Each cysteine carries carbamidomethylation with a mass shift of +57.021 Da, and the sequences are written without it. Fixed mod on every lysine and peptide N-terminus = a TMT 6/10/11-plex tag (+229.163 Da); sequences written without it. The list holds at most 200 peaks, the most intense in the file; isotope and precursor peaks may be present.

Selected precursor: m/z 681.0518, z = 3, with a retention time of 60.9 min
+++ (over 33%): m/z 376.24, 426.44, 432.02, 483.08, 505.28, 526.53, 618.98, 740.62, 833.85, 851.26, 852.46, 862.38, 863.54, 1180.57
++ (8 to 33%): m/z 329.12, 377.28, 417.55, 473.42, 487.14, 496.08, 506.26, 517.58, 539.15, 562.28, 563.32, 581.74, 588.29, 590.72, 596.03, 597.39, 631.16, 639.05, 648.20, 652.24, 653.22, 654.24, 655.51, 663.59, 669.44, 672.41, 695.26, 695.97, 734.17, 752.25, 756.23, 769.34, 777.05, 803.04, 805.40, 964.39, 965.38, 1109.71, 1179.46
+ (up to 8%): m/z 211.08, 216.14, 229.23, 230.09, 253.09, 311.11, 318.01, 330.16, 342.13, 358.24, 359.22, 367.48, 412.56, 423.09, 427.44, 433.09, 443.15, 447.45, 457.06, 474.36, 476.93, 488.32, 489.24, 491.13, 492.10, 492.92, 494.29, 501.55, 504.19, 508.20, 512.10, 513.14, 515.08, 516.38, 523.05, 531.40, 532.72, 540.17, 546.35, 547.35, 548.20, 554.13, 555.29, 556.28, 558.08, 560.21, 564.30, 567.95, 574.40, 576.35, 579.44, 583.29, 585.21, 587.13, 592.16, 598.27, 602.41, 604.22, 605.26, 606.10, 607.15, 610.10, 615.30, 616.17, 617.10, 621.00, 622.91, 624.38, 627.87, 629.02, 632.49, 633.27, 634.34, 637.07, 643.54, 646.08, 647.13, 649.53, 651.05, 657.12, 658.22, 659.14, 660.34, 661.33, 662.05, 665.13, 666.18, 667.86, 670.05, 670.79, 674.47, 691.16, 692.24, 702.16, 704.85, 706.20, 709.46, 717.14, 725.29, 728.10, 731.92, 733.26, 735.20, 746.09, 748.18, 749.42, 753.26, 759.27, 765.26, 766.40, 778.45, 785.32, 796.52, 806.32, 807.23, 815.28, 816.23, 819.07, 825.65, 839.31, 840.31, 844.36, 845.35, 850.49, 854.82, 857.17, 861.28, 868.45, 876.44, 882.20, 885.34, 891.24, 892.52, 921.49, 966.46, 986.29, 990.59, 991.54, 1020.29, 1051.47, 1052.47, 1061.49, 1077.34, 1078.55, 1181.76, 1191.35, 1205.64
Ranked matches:
1) GSYNTVLSQPLFEK (confident, 99%)
PTMs: only the fixed ones
Explained intensity: 37%
Bond coverage: 10 of 13
Source protein: Protein FAM171A1 (FAM171A1, Q5VUB5)
Location: 487-500
Precursor neutral mass: 2040.134 Da
Ions assigned:
  376.24 y1
  377.28 y1 13C
  483.08 b7^2+
  487.14 y2-H2O
  488.32 y2-H2O 13C
  505.28 y2
  506.26 y2 13C
  526.53 b8^2+
  539.15 y7^2+
  590.72 b9^2+
  596.03 y8^2+
  639.05 b10^2+
  652.24 y3
  653.22 y3 13C
  695.26 b11^2+
  695.97 y10^2+
  734.17 b5-H2O
  752.25 b5
  753.26 b5 13C
  769.34 b12^2+
  833.85 b13^2+
  851.26 b6
  862.38 y5
  964.39 b7
  965.38 b7 13C
  1051.47 b8
  1052.47 b8 13C
  1179.46 b9

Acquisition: The biological material was derived from Homo sapiens. Sample conditions: material: cells (streptavidin-enriched proximity-labeled proteins); genotype: doxycycline-inducible AT1R-APEX overexpression; extract: biotin-streptavidin enrichment; method: TMT multiplexed labeling, Orbitrap. The peptides come from proteins digested with trypsin. The fragments were produced by CID. Expect fragment mass errors of up to 0.5 m/z.